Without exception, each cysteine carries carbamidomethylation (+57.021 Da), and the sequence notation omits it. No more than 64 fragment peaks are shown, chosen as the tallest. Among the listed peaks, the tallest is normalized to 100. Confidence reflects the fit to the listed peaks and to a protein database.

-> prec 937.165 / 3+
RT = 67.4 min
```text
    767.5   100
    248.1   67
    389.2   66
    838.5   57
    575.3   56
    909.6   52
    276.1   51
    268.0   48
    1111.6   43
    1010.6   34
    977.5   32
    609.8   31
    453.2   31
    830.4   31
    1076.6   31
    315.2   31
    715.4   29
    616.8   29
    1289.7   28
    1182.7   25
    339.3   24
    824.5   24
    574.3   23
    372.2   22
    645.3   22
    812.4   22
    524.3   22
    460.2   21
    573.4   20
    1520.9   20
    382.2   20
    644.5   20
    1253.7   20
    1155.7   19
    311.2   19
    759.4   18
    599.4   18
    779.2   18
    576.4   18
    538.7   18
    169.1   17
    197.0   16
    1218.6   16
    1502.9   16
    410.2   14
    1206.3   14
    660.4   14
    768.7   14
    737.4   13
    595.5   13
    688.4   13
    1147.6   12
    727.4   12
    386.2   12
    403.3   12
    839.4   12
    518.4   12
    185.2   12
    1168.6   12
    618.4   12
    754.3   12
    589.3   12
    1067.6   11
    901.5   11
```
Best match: unidentified
Precursor neutral mass: 2808.473 Da

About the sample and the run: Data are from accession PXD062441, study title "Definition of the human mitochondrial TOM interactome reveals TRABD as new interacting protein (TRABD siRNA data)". Taxon: Homo sapiens. Protease used: trypsin. For these measurements the instrument was Orbitrap Ascend and fragmentation was done by HCD. Low-resolution MS/MS; allow 0.5 m/z on fragment masses.